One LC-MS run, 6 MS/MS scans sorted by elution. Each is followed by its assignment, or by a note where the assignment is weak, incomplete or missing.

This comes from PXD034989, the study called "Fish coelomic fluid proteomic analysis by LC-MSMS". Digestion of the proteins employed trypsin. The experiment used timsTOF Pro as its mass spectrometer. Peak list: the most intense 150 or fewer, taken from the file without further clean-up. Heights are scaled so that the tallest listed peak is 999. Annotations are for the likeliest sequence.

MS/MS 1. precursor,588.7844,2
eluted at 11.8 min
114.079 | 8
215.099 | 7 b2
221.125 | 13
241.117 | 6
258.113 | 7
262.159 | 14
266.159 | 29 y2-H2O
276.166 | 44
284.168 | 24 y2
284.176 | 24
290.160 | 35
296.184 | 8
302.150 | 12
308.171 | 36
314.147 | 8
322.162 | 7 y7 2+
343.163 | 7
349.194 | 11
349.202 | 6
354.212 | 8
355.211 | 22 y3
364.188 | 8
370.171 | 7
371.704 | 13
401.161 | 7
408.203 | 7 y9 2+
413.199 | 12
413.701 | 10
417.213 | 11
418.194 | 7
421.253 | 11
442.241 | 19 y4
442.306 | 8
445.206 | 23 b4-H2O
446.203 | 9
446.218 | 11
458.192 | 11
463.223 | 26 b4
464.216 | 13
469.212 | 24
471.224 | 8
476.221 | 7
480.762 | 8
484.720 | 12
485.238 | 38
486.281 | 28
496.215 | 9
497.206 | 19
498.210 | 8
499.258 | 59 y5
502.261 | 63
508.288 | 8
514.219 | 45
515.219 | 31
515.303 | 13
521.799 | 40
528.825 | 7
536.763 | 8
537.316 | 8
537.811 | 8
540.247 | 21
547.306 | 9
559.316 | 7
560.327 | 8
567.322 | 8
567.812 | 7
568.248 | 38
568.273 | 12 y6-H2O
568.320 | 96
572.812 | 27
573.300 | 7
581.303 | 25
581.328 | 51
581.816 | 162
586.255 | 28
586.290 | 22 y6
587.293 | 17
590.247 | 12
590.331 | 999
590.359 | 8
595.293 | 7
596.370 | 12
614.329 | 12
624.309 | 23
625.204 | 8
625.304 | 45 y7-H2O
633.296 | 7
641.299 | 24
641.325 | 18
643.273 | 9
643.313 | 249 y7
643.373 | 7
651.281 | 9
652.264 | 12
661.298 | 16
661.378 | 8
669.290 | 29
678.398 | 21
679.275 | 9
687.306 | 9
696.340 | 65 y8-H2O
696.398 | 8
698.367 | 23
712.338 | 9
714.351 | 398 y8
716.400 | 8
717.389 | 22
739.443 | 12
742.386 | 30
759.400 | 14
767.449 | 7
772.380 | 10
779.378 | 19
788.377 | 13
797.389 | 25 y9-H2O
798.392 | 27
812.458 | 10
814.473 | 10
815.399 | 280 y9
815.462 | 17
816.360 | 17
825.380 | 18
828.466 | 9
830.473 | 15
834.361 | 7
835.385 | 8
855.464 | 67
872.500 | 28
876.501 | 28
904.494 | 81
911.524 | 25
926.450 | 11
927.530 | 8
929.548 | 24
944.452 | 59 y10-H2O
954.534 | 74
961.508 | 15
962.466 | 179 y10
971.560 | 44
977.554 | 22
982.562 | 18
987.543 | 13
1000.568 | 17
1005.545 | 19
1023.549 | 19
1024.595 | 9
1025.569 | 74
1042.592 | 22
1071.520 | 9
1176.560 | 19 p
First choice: DVFTAGSGSAHK
Reliability: very high
Monoisotopic mass: 1175.5571 Da | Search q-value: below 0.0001 | Precursor neutral mass: 1175.554 Da

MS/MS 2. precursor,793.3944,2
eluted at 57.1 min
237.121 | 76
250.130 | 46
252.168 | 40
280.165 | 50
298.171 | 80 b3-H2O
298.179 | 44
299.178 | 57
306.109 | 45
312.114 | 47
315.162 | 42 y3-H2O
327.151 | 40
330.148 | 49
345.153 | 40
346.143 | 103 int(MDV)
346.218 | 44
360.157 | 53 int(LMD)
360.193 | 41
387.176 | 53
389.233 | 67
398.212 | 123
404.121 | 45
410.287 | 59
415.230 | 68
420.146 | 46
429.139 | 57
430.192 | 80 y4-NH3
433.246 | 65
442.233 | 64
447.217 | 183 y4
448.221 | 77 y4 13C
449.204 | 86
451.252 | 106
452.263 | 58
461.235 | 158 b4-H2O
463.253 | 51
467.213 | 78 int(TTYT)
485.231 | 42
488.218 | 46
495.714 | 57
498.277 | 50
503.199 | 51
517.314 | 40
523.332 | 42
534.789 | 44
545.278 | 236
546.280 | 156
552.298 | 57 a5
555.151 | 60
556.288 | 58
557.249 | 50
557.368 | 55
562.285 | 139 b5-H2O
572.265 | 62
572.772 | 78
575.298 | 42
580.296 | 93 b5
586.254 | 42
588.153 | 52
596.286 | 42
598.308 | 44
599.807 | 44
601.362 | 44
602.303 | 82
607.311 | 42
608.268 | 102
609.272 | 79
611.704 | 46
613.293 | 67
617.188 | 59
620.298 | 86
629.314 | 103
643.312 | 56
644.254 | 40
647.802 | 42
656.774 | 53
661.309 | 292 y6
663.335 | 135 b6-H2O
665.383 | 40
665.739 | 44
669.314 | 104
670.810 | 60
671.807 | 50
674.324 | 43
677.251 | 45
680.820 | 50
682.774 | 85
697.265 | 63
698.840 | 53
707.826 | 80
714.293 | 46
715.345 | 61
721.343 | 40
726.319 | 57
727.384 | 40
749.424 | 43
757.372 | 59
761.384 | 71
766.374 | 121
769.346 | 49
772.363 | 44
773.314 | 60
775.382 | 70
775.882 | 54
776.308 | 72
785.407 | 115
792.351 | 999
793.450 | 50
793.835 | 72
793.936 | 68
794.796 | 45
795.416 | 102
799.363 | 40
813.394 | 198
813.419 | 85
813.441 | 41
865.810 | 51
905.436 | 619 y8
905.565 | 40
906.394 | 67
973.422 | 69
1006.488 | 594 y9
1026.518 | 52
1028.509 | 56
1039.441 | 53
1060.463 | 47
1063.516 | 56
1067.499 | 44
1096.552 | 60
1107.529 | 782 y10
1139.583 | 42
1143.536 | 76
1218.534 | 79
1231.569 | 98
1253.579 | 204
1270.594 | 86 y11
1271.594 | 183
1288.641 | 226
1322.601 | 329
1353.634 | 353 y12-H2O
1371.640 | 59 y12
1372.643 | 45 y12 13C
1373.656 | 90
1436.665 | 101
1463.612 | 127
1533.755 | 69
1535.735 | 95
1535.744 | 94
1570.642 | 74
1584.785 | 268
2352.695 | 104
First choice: LTTYTTLMDVNEGK
Reliability: very high
Monoisotopic mass: 1584.7705 Da | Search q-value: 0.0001 | Precursor neutral mass: 1584.774 Da

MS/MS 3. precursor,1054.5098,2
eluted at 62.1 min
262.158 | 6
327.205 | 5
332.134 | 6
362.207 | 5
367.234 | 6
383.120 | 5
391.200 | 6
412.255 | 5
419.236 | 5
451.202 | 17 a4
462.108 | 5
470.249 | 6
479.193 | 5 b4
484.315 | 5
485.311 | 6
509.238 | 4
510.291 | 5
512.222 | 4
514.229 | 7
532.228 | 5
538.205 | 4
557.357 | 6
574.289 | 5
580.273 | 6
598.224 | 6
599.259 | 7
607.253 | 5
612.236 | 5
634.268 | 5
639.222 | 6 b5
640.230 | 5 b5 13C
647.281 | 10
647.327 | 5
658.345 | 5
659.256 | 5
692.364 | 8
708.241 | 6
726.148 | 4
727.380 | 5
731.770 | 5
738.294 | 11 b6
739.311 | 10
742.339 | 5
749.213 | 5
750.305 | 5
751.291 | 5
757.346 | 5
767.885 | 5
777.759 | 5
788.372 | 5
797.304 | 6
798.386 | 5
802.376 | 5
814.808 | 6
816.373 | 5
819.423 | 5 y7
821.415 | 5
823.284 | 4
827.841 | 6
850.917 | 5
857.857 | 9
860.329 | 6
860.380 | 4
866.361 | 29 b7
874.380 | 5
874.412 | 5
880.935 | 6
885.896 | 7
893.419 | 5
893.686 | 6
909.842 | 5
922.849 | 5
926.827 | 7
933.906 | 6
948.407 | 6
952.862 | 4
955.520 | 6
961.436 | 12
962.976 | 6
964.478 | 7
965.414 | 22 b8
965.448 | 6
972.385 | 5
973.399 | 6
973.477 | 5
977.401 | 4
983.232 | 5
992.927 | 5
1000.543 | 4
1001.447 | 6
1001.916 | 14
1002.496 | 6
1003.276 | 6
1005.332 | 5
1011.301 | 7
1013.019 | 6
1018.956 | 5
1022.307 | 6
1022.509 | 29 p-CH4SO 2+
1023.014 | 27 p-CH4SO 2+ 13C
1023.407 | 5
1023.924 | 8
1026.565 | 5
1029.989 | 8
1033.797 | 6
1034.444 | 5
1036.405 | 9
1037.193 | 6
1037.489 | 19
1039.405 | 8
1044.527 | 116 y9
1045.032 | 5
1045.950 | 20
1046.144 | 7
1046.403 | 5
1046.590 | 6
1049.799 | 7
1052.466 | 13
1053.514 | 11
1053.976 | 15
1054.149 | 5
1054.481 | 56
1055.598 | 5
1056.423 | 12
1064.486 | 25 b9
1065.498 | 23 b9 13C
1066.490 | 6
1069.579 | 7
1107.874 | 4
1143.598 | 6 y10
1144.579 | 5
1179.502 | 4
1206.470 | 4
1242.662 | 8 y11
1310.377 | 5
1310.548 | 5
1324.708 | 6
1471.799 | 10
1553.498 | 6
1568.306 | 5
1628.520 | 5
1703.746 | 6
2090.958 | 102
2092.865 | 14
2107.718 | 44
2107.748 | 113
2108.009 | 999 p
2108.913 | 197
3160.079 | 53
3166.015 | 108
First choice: SPM(ox)FC(cam)VQVVPQQSTLENK
Reliability: low
Precursor neutral mass: 2107.005 Da

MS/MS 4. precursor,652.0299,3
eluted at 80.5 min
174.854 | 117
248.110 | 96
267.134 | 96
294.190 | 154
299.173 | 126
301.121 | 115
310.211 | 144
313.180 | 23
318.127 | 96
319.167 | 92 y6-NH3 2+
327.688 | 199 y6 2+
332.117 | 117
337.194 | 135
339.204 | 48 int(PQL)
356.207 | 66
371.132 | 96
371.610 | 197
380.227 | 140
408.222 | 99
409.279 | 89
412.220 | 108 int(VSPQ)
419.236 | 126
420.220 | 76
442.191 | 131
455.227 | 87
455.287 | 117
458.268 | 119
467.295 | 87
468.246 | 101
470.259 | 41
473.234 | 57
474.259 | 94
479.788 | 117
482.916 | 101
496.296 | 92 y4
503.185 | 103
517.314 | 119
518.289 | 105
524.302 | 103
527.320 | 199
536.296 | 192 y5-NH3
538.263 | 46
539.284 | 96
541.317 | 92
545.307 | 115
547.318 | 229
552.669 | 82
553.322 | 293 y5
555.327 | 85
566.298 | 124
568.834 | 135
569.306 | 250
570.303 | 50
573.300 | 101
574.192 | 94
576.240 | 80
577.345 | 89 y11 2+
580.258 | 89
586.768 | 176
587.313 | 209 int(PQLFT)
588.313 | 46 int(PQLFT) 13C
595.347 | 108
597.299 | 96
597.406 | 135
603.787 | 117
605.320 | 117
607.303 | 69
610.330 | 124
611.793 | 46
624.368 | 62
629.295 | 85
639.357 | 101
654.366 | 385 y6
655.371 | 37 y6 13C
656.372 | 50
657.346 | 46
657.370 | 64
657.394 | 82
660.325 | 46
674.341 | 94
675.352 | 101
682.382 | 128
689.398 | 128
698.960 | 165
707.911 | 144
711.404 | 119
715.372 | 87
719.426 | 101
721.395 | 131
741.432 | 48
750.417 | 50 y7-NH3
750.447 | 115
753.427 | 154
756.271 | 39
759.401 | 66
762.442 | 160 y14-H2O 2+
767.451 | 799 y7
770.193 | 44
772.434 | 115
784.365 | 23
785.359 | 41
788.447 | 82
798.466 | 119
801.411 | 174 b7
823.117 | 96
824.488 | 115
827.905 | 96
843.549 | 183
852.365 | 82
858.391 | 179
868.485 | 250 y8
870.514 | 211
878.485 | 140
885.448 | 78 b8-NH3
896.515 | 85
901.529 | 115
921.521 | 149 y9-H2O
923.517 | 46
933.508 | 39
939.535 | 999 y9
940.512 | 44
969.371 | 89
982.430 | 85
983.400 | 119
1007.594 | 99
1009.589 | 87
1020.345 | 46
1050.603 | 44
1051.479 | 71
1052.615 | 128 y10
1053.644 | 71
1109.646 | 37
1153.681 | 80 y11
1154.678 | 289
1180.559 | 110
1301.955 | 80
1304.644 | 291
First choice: EVSPQLFTIATLTGHAIR
Reliability: high
Monoisotopic mass: 1953.0684 Da | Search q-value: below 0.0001 | Precursor neutral mass: 1953.068 Da

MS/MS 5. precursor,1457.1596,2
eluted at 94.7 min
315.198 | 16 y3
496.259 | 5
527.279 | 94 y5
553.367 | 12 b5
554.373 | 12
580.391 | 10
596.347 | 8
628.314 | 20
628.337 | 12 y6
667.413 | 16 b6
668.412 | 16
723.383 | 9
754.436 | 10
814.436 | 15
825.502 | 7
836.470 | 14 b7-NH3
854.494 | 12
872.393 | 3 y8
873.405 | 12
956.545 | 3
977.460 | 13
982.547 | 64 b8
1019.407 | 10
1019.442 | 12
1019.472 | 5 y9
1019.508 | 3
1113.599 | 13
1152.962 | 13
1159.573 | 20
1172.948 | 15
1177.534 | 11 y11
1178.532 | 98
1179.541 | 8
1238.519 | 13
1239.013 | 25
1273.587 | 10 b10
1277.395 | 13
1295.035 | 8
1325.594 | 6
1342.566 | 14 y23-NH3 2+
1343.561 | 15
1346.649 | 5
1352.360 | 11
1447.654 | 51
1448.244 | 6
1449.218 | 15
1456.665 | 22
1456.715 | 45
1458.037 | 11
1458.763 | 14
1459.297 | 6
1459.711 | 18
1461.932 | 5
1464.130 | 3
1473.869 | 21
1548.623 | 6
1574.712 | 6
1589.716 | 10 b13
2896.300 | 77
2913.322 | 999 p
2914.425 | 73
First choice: VIILNNWEMC(cam)ANMFGTFEDTPDPAK
Reliability: high
Monoisotopic mass: 2912.3183 Da | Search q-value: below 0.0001 | Precursor neutral mass: 2912.305 Da

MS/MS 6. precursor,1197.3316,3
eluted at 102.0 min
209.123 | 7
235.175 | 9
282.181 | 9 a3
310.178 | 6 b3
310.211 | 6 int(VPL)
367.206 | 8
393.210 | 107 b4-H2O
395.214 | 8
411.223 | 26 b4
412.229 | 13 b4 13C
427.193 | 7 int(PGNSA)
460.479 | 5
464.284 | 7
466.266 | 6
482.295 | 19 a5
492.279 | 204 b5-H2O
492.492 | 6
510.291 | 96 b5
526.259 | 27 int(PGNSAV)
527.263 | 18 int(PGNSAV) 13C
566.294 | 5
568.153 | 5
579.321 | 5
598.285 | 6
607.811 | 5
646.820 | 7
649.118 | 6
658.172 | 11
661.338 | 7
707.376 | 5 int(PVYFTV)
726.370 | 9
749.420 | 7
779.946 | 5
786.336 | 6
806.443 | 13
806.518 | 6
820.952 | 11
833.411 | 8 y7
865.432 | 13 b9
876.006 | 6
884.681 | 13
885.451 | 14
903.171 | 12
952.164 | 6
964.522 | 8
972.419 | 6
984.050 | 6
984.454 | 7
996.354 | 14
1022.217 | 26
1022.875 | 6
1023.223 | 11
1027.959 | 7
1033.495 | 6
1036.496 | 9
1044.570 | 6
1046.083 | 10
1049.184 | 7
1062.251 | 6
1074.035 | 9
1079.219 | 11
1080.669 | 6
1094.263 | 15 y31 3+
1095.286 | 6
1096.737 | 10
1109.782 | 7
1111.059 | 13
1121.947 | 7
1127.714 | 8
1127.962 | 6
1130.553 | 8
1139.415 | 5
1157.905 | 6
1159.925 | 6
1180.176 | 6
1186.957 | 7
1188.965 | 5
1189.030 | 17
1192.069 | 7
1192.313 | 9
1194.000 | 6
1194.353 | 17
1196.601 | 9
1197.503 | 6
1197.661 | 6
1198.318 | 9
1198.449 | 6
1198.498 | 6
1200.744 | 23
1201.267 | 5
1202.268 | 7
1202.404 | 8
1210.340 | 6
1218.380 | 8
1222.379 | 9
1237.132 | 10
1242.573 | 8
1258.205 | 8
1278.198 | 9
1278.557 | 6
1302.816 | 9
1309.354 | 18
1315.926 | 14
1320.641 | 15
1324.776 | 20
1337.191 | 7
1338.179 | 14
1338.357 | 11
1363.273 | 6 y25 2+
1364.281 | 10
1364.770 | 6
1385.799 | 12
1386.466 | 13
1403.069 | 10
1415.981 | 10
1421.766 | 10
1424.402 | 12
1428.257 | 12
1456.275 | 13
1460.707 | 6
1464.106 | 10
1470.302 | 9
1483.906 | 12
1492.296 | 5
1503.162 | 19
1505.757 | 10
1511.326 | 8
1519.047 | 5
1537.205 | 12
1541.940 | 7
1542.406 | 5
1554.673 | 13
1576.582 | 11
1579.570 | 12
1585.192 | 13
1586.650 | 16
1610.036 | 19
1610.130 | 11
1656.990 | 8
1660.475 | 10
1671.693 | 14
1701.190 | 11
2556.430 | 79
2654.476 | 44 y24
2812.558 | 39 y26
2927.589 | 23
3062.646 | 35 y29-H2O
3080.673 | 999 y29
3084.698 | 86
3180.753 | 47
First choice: (pyro)-QVVTVPGNSAVPVYFTVVPLVIGNIPIHVDAYTK
Reliability: low
Precursor neutral mass: 3588.973 Da